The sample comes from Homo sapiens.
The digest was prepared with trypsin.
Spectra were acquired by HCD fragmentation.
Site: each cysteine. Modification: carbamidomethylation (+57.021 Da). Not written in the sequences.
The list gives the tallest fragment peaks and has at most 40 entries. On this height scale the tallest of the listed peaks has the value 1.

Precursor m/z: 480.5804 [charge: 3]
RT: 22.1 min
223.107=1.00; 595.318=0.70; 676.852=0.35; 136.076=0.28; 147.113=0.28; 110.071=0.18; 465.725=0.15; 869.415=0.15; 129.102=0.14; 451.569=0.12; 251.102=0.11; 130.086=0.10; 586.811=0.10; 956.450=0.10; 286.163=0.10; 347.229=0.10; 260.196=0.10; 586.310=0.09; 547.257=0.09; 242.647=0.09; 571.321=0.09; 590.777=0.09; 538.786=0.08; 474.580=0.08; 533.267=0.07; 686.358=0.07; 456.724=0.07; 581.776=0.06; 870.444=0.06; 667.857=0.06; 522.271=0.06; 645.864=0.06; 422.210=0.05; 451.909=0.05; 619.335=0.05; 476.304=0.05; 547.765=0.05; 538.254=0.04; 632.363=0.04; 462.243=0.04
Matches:
1. SYIRAYDSHSLK | near certain
Mass error: -0.8 ppm
Intensity explained: 80%
Bonds covered: 7 of 11
Source protein: ATP-dependent RNA helicase DDX18 (DDX18, Q9NVP1)
Organism: Homo sapiens
Observed mass: 1438.719 Da
Order not fixed by the main ion series: I3-D7
Peaks accounted for:
223.107 → a2+
595.318 → y10++
676.852 → y11++
136.076 → Y immonium
147.113 → y1+
110.071 → H immonium
869.415 → b7+
129.102 → y1-H2O+
451.569 → y11+++
251.102 → b2+
130.086 → y1-NH3+
586.811 → y10-NH3++
956.450 → b8+
286.163 → y5++
347.229 → y3+
260.196 → y2+
586.310 → y10-H2O++
547.257 → b9++
242.647 → y4++
571.321 → y5+
590.777 → b10++
474.580 → p-H2O+++
538.254 → b9-H2O++